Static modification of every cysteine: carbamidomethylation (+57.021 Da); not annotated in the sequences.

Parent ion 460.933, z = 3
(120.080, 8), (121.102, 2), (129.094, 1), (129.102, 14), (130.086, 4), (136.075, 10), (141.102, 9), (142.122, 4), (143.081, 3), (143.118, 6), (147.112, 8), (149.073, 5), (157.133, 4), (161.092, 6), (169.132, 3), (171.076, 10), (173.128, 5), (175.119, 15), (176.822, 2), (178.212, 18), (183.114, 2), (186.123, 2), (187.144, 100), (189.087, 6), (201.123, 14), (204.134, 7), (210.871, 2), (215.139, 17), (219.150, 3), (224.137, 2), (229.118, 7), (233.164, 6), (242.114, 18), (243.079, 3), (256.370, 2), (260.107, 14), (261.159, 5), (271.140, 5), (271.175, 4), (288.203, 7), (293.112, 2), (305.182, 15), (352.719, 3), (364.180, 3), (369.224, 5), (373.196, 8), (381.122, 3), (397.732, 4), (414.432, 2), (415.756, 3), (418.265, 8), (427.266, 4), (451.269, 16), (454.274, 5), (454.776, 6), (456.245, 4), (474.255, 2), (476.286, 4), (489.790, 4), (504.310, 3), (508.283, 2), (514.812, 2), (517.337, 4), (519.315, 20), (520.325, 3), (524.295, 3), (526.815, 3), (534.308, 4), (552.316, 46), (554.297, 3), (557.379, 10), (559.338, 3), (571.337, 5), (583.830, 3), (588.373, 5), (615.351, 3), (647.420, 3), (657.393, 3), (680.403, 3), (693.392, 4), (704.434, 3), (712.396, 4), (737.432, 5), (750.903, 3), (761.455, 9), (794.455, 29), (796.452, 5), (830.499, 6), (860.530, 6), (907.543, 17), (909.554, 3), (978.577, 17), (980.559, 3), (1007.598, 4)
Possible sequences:
- TITSALK[GG]TYLR - 99%
Formula: C61H105N17O19
Calculated mass: 1379.7773 Da
Share of listed intensity explained: 47%
Bonds covered: 8 of 10
Protein: Rho GTPase-activating protein 26 (ARHGAP26, Q9UNA1)
Position in protein: 448-458
Taxon: Homo sapiens
Neutral mass: 1379.777 Da
Order not shown by the fragments: T1-I2, T3-S4
Labelled peaks:
  187.144 a2+
  552.316 y4+
  794.455 y5+
  978.577 y7+
  907.543 y6+
  215.139 b2+
  451.269 y3+
  175.119 y1+
  171.076 int TS-H2O
  136.075 imm. Y
  288.203 y2+
  161.092 int TS-CO
  189.087 int TS
  454.274 y6++
  271.175 y2-NH3+
  397.732 y5++
  427.266 int ALK[GG]
  534.308 y4-H2O+
  489.790 y7++
  456.245 b5-H2O+
  524.295 y8-H2O++
  583.830 y9++
  474.255 b5+

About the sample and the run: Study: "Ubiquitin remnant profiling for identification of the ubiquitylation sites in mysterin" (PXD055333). The sample derives from Homo sapiens. Sample details: strain: HEK293T; material: cells; genotype: mysterin RING finger mutant (H4014N) overexpression; extract: K-ε-GG ubiquitin remnant peptide enrichment. Proteolysis: trypsin. Acquisition details: instrument Orbitrap Fusion Lumos, fragmentation HCD.